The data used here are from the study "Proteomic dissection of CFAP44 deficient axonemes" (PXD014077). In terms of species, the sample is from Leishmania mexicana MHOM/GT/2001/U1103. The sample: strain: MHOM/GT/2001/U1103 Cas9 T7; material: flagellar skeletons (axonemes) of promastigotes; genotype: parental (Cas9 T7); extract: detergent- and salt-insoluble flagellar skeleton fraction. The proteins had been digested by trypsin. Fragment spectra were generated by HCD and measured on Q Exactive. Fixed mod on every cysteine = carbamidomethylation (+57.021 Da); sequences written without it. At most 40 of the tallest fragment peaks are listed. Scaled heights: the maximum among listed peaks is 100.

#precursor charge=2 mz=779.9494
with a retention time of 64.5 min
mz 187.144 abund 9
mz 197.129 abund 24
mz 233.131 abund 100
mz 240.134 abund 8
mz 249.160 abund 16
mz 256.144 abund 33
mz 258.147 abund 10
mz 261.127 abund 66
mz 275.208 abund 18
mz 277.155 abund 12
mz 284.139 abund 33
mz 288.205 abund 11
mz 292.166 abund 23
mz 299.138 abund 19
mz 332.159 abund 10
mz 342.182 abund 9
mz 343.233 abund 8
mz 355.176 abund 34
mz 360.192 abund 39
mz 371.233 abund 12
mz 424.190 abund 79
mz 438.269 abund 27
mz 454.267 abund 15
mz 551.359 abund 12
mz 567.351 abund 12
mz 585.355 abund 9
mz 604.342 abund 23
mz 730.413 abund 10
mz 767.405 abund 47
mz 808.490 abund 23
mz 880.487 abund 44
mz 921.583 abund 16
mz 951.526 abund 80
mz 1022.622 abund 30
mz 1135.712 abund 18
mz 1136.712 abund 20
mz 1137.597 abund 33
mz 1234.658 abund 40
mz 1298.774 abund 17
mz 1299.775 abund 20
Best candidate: M[Oxidation]LYLTLGSLIYKK (confidence 99%)
PTMs: oxidation on M1
Error: +0.1 ppm
Intensity explained: 49%
Cleavages seen: 8 of 12
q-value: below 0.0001
Order not fixed by the main ion series: M1-L2, G7-L9
Interpreted peaks: 197.129 = b2-CH4SO; 233.131 = a2; 240.134 = int. LGS-H2O; 258.147 = int. LGS; 261.127 = b2; 275.208 = y2; 360.192 = b3-CH4SO; 424.190 = b3; 438.269 = y3; 551.359 = y4; 808.490 = y7; 921.583 = y8; 1022.622 = y9; 1135.712 = y10; 1136.712 = y10 13C; 1298.774 = y11; 1299.775 = y11 13C